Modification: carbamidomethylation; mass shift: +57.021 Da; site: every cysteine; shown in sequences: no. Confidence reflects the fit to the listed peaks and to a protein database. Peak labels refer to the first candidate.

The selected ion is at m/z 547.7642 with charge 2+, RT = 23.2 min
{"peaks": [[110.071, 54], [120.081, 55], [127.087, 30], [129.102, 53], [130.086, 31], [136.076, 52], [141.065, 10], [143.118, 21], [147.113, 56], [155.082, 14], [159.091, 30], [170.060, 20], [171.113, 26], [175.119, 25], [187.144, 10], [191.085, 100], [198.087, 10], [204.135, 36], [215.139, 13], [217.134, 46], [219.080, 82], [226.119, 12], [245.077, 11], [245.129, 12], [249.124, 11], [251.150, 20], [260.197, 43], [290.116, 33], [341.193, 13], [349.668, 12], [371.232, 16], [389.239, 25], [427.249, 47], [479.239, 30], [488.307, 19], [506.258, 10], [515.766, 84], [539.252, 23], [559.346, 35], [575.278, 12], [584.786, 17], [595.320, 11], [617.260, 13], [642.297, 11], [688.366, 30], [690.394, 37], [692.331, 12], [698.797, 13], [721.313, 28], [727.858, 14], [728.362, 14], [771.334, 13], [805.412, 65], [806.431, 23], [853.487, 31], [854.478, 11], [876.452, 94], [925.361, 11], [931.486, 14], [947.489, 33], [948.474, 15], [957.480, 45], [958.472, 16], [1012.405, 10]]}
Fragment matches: y1-H2O = 129.102; y1-NH3 = 130.086; y1 = 147.113; b2-CH4SO = 155.082; a2 = 191.085; b2 = 219.080; b3-CH4SO = 226.119; y2 = 260.197; b3 = 290.116; y3-H2O = 371.232; y3 = 389.239; y4 = 488.307; precursor-CH4SO++ = 515.766; precursor-NH3++ = 539.252; y5 = 559.346; b8-CH4SO = 771.334; y7 = 805.412; y8 = 876.452; y9 = 947.489
Sequences that fit: {"M(ox)AADMAVELK": 0.99}
Mods: oxidation on M1
Calculated monoisotopic mass: 1093.5148 Da
Error: -0.8 ppm
Order taken from the database: D4-M5

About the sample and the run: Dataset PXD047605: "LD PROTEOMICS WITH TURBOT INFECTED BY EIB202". The biological source of the sample is Scophthalmus maximus. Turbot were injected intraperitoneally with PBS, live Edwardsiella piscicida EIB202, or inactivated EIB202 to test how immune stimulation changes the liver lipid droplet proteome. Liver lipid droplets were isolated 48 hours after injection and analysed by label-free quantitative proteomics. Sample details: material: liver lipid droplets; time: 48 hours post-injection; treatment: PBS injection (control). Protein cleavage by trypsin. Tandem mass spectra were obtained on Q Exactive HF by means of HCD fragmentation.